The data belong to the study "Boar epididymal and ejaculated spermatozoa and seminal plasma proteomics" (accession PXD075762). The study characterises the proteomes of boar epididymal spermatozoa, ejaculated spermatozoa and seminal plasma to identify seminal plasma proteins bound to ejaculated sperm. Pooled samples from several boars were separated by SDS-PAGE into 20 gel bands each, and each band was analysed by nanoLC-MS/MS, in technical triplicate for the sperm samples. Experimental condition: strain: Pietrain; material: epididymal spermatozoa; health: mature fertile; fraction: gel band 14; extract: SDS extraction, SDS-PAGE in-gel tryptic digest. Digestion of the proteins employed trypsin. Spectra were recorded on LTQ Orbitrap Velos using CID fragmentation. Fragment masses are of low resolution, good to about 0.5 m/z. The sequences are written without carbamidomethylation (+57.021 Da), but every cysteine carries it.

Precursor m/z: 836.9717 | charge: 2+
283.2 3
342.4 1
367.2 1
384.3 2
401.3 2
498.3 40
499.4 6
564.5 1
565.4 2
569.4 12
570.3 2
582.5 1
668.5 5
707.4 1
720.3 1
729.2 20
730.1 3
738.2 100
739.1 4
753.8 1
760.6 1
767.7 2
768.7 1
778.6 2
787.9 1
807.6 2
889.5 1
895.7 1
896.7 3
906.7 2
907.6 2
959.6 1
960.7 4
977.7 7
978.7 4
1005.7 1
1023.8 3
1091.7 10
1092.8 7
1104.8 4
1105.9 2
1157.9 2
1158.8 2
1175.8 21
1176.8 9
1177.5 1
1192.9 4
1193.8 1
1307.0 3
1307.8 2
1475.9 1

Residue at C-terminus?
That is arginine (R).

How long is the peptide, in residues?
Residues: 16.

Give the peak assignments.
498.3 → y4
569.4 → y5
668.5 → y6
767.7 → y7
1091.7 → y10
1192.9 → y11
1307.0 → y12
738.2 → y14^2
778.6 → b8
906.7 → b9
1005.7 → b10
1104.8 → b11
1175.8 → b12
729.2 → y14-18^2
565.4 → b6-17
1157.9 → b12-18
499.4 → y4 isotope
570.3 → y5 isotope
768.7 → y7 isotope
907.6 → b9 isotope
1092.8 → y10 isotope
1105.9 → b11 isotope
1176.8 → b12 isotope
1193.8 → y11 isotope
1307.8 → y12 isotope

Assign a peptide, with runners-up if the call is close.
VVPANTPVQVVAPPER
How sure: high, 99%
Other candidates: -